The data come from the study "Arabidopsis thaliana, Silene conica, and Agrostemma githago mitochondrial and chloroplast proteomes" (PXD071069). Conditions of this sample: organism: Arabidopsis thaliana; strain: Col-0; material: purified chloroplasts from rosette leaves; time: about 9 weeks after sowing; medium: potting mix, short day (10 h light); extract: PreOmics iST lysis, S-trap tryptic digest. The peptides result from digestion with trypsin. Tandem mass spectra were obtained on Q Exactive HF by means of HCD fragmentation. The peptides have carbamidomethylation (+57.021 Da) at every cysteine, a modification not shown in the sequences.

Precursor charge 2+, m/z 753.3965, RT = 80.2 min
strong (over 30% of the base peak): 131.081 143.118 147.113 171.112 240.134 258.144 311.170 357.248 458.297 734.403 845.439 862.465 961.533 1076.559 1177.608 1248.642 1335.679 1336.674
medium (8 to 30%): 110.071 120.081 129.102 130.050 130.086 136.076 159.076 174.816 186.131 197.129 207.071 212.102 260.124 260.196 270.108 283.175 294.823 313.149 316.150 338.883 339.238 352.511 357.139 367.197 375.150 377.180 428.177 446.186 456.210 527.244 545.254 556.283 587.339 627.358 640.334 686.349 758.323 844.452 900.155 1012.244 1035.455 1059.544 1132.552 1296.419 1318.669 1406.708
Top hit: VASATDVQFETPLK (firm, 99%)
PTMs: none | Explained intensity: 77% | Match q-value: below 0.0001 | Precursor neutral mass: 1504.778 Da
Fragment annotation:
ion	m/z
immonium F	120.081
y1-H2O	129.102
y1-NH3	130.086
int. AS-CO	131.081
a2	143.118
y1	147.113
int. AS	159.076
b2	171.112
b3-H2O	240.134
b3	258.144
int. SAT	260.124
y2	260.196
b4-H2O	311.170
int. TDV	316.150
y3-H2O	339.238
y3	357.248
int. SATD	375.150
y4	458.297
b6-H2O	527.244
b6	545.254
y5	587.339
y6	734.403
y7-H2O	844.452
y7-NH3	845.439
y7	862.465
y8	961.533
y9	1076.559
y10	1177.608
y11	1248.642
y12	1335.679
y12 isotope	1336.674
y13	1406.708